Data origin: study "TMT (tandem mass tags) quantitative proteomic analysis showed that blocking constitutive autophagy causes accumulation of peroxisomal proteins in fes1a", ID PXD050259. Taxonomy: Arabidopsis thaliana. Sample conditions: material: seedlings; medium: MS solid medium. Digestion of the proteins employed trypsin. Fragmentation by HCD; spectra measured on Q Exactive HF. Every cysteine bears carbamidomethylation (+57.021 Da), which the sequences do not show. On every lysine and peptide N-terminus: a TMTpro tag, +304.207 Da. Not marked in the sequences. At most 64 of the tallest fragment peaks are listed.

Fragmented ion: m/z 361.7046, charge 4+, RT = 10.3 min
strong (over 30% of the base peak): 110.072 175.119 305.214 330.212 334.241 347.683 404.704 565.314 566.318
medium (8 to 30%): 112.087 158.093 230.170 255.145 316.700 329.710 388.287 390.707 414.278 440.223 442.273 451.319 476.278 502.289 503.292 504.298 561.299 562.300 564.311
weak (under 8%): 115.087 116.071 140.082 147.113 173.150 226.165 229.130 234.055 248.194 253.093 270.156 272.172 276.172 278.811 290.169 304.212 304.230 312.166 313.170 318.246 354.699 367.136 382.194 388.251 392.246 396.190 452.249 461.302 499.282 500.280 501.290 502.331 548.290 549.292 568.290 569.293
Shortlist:
1. HHDNANK 99%
Modifications: only the fixed ones; Chemical formula: C49[13C]14H100N16[15N]4O18; Mass error: +1.2 ppm; Cleavages seen: 6 of 6; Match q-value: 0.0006
Interpreted peaks: imm H at 110.07, y1++ at 226.17, b2++ at 290.17, cleaved tag at 305.21, b3++ at 347.68, internal-HDN at 367.14, b4-NH3++ at 396.19, b4++ at 404.70, a1 at 414.28, b5++ at 440.22, b1 at 442.27, y1 at 451.32